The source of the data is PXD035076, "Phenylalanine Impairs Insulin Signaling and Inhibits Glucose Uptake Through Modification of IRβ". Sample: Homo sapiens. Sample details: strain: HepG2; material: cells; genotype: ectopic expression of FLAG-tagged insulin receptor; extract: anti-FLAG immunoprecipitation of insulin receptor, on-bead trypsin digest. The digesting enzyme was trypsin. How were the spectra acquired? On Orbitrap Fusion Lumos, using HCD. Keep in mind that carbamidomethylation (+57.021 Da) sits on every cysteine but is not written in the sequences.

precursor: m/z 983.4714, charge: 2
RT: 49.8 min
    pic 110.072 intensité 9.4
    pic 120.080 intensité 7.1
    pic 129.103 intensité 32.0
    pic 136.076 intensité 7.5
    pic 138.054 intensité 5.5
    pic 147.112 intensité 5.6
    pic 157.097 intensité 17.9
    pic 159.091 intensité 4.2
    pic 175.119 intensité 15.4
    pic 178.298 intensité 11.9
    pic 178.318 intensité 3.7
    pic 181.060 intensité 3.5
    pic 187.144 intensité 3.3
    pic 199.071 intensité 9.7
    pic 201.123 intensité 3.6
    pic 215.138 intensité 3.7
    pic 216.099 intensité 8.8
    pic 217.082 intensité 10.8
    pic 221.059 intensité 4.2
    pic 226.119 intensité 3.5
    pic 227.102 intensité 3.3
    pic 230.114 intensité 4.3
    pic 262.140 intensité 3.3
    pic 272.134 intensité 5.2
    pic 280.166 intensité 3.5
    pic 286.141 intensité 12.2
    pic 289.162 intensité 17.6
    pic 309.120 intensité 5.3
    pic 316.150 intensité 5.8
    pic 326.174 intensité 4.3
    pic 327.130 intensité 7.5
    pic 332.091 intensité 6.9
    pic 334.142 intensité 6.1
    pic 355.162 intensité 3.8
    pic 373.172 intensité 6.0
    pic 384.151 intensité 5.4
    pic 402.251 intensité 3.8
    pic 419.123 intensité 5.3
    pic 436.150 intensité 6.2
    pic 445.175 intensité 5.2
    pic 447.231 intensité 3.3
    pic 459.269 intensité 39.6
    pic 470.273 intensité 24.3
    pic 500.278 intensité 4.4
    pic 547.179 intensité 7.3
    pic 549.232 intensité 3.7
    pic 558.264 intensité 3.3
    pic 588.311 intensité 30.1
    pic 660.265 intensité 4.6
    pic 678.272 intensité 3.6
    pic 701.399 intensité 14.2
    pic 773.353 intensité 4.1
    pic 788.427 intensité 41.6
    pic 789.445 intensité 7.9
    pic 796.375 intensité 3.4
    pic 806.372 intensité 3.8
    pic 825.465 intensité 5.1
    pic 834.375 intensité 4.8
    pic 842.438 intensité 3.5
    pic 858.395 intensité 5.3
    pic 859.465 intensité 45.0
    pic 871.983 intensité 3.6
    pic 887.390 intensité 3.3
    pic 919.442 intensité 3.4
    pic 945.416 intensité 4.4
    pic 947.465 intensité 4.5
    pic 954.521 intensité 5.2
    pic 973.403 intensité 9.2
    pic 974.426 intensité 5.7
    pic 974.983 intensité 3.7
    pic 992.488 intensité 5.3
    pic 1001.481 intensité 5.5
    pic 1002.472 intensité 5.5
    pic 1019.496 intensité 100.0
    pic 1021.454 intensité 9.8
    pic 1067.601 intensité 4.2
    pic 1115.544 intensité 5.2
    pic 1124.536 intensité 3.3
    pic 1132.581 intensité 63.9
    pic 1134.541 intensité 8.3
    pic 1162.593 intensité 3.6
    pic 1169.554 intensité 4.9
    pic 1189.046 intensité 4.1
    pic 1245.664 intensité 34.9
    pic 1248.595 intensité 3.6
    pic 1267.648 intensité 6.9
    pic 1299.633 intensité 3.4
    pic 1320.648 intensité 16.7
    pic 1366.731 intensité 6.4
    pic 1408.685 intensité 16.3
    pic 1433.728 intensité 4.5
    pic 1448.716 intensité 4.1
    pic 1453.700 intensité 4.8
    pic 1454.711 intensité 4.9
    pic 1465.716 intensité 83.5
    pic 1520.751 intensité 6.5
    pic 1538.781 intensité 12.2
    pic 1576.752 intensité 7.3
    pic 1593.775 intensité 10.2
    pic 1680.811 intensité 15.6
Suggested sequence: GVESQGM[+31.9898]LLCASIEGINR
Confidence: 0.90
Modifications: dioxidation on M7; Monoisotopic mass: 1964.9296 Da; Backbone bonds with an ion: 16 of 17; Protein match: Tyrosine--tRNA ligase, cytoplasmic (YARS1, P54577); Protein positions: 433-450; Protein's organism: Homo sapiens; Residues the ladder does not order: G1-V2
Interpreted peaks:
mz,ion
175.119,y1
289.162,y2
402.251,y3
459.269,y4
588.311,y5
701.399,y6
788.427,y7
859.465,y8
1019.496,y9
1132.581,y10
1245.664,y11
1408.685,y12
1465.716,y13
1593.775,y14
1680.811,y15
157.097,b2
286.141,b3
373.172,b4
834.375,b8
272.134,y2-NH3
842.438,y8-NH3
1001.481,y9-H2O
1002.472,y9-NH3
1115.544,y10-NH3
1576.752,y14-NH3
355.162,b4-H2O
129.103,a2
806.372,a8
199.071,int ES-H2O
201.123,int SI
216.099,int SQ
217.082,int ES
221.059,int GM[+31.9898]
316.150,int VES
334.142,int GM[+31.9898]L
436.150,int SQGM[+31.9898]
447.231,int GM[+31.9898]LL